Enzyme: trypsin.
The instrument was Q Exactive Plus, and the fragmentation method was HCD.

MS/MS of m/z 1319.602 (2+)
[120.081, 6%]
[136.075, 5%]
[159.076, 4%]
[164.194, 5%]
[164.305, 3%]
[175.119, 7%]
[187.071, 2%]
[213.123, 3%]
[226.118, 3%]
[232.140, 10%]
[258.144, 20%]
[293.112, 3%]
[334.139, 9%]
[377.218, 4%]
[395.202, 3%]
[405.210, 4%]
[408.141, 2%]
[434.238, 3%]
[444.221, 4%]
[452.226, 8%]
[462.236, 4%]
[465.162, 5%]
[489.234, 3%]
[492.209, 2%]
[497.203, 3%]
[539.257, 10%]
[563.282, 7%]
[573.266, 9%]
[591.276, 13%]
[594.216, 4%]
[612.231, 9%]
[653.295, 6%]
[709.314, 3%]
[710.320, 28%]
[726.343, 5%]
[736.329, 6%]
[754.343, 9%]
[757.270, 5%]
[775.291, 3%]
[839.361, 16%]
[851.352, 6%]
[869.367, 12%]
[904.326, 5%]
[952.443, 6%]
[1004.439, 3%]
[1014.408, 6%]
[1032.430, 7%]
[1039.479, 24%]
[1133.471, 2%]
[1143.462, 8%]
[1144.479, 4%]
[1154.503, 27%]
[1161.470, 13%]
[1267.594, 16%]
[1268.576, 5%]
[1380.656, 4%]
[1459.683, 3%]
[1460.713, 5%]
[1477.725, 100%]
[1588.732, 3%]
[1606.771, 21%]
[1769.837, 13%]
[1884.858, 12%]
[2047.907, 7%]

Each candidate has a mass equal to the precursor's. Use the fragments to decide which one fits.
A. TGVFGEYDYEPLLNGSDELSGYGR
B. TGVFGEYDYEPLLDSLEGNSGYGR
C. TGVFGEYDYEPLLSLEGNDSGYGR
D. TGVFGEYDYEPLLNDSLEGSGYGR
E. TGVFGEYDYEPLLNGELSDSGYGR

B fits best. The b and y ion matches total 22 for A, 26 for B, 22 for C, 22 for D and 22 for E.

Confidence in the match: high
Ion assignments: 1477.725 y14; 710.320 y7; 1154.503 y11; 1039.479 y10; 1606.771 y15; 258.144 b3; 839.361 y8; 1267.594 y12; 591.276 b6; 1161.470 b10; 1769.837 y16; 1884.858 y17; 869.367 b8; 232.140 y2; 539.257 y5; 754.343 b7; 334.139 FGE internal; 573.266 b6-H2O; 1143.462 b10-H2O; 452.226 y4; 563.282 a6; 2047.907 y18; 175.119 y1; 1032.430 b9; 952.443 y9; 1014.408 b9-H2O; 653.295 y6; 851.352 b8-H2O; 120.081 Imm-F; 736.329 b7-H2O; 1460.713 y14-NH3; 726.343 a7; 136.075 Imm-Y; 465.162 GEYD internal; 444.221 b5-H2O; 462.236 b5; 405.210 b4; 377.218 a4; 159.076 b2; 293.112 EY internal; 434.238 a5; 395.202 y3; 497.203 FGEY internal; 1004.439 a9; 1133.471 a10; 187.071 GE internal; 408.141 EYD internal